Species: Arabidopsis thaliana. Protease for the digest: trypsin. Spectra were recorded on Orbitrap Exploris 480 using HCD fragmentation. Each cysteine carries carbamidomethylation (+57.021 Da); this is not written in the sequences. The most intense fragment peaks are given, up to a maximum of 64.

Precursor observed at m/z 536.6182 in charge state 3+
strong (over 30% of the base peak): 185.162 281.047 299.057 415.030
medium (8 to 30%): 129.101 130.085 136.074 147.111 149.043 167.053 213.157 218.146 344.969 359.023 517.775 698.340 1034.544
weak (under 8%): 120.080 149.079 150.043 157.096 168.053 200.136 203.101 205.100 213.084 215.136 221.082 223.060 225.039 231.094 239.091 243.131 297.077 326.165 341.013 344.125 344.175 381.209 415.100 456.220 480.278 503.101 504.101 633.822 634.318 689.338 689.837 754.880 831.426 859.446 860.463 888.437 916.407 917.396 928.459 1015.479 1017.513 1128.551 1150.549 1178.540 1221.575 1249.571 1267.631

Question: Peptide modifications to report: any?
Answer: No reportable modification.

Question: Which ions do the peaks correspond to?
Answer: y1-H2O = 129.101, y1-NH3 = 130.085, Imm-Y = 136.074, y1 = 147.111, a2 = 185.162, y2-H2O = 200.136, b2 = 213.157, y2 = 218.146, internal-LET-H2O = 326.165, internal-LET = 344.175, y3 = 381.209, y4 = 480.278, y9++ = 517.775, y11++ = 633.822, y11++ isotope = 634.318, y12-H2O++ = 689.338, y12-NH3++ = 689.837, y12++ = 698.340, y13++ = 754.880, y9-NH3 = 1017.513, y9 = 1034.544, b10 = 1128.551

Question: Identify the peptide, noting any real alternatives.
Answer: VLETMPTRAEVYAK (99%)

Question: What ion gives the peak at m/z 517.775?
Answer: The ion observed at m/z 517.775 is y9++. It represents the last 9 residues (PTRAEVYAK), charge 2+.

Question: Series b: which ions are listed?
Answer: b2 and b10.

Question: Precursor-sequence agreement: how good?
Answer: Referenced to the computed m/z of 536.6202, the error is -3.8 ppm.